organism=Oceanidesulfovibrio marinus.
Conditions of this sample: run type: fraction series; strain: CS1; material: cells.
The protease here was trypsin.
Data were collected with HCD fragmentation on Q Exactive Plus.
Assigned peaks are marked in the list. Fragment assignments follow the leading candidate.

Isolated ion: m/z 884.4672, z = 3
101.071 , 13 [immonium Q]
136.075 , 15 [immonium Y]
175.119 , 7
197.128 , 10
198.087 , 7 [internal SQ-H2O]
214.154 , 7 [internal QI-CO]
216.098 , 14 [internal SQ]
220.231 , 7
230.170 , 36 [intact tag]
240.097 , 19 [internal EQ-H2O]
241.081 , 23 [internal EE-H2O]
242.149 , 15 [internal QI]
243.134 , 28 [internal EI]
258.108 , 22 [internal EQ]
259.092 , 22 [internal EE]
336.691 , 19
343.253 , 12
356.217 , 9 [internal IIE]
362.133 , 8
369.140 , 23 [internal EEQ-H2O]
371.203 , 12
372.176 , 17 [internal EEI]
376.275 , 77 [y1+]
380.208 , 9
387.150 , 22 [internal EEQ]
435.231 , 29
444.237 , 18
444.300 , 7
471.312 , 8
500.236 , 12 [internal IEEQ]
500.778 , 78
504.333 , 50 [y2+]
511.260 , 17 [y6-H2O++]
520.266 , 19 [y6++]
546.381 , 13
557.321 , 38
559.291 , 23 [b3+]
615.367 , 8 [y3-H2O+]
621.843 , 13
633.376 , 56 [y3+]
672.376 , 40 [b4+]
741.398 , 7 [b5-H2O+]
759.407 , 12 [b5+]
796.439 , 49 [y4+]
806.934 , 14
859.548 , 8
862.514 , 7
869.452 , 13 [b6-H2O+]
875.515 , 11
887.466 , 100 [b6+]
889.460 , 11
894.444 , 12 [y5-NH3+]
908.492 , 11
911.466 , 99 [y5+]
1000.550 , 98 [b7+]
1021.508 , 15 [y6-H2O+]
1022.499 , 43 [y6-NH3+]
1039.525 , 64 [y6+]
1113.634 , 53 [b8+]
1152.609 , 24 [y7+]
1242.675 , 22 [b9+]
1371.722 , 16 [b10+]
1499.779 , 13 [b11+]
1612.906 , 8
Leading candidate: (tmt)-AEEISQIIEEQIQN(deam)YEQK(tmt)
Est. probability: 0.99
Modifications: a TMT 6/10/11-plex tag on the N-terminus, deamidation on N14 and a TMT 6/10/11-plex tag on K18
Chemical formula: C110[13C]8H189N25[15N]2O41
Monoisotopic mass: 2650.3743 Da
Precursor error: +2.0 ppm
Intensity explained: 77%
Bonds covered: 15 of 17
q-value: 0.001
Protein: ATP synthase subunit alpha (atpA, A0A6P1ZNI9)
Residues: 5-22
Taxon: Oceanidesulfovibrio marinus